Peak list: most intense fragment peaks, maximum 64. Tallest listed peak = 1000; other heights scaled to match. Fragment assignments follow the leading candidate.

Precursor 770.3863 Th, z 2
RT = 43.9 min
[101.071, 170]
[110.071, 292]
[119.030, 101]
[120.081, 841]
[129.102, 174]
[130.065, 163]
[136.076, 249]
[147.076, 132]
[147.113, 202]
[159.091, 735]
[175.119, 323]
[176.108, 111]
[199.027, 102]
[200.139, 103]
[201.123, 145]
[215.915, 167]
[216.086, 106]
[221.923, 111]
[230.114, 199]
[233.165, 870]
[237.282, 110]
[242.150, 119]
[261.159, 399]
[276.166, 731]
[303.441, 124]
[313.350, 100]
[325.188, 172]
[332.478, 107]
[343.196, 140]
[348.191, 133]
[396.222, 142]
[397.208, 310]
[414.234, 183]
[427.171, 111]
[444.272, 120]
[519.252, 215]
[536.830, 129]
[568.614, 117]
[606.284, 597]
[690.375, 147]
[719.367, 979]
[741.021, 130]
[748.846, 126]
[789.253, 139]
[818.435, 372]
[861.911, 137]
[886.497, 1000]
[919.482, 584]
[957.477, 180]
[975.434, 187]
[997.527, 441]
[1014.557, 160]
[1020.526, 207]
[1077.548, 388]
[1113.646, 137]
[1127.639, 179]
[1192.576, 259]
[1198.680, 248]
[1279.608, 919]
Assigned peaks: 120.081 imm F, 175.119 y1, 201.123 int(TV), 233.165 a2, 261.159 b2, 276.166 y2, 348.191 b3, 519.252 y5, 606.284 y6, 719.367 y7, 818.435 y8, 919.482 y9, 1020.526 y10, 1077.548 y11, 1192.576 y12, 1279.608 y13
Best match: LFSDGTTVLSAGDTR
How sure: almost certain
Mods: none
Chemical formula: C65H106N18O25
Theoretical neutral mass: 1538.7577 Da
Mass error: +0.3 ppm
Matched intensity: 49%
Backbone bonds with an ion: 11 of 14
Order taken from the database: L1-F2, A11-D13
Probably mixed in: QTLAIQPVSIGSAGAK, charge 2, m/z 770.94; its peaks: 147.113 y1, 230.114 b2, 343.196 b3, 414.234 b4, 690.375 y8, 886.497 y10, 1014.557 y11, 1127.639 y12, 1198.680 y13

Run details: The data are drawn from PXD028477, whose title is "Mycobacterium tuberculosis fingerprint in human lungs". Species listed for the study: Homo sapiens and Mycobacterium tuberculosis H37Rv. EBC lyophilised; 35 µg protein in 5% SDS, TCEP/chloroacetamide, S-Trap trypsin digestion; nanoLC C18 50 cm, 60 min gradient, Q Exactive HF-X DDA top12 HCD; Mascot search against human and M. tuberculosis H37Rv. Proteolysis was carried out with trypsin. Instrument of acquisition: Q Exactive HF-X.